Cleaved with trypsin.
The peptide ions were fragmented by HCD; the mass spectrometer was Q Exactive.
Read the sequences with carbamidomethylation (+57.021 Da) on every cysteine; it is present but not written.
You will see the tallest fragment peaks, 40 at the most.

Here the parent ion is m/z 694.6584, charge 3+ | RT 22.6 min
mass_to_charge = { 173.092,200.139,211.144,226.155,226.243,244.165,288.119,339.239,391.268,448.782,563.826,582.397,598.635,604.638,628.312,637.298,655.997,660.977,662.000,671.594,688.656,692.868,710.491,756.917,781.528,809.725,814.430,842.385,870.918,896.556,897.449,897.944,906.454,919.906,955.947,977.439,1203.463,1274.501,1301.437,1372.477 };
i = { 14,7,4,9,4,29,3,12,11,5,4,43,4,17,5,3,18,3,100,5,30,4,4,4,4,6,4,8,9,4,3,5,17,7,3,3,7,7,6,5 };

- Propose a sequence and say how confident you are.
  TADS[Phospho]DKEETEDAKPLKPK
P(correct): 99%
Runners-up: none

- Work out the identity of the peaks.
  prec-H3PO4+++ (662.00), y(5)+ (582.40), prec-H2O+++ (688.66), y(2)+ (244.17), y(16)-H3PO4++ (906.45), b(2)+ (173.09), int(KPL) (339.24), y(7)++ (391.27), y(2)-H2O+ (226.16), b(16)-H3PO4++ (870.92), b(16)++ (919.91), b(11)-H3PO4+ (1203.46), int(AK) (200.14), b(12)-H3PO4+ (1274.50), b(11)+ (1301.44), b(12)+ (1372.48), y(8)++ (448.78), y(8)+ (896.56), y(13)++ (756.92), int(PL) (211.14), y(12)++ (692.87), y(10)++ (563.83), y(6)+ (710.49), y(14)++ (814.43), y(7)+ (781.53), b(3)+ (288.12), y(17)+++ (660.98), y(16)+++ (637.30)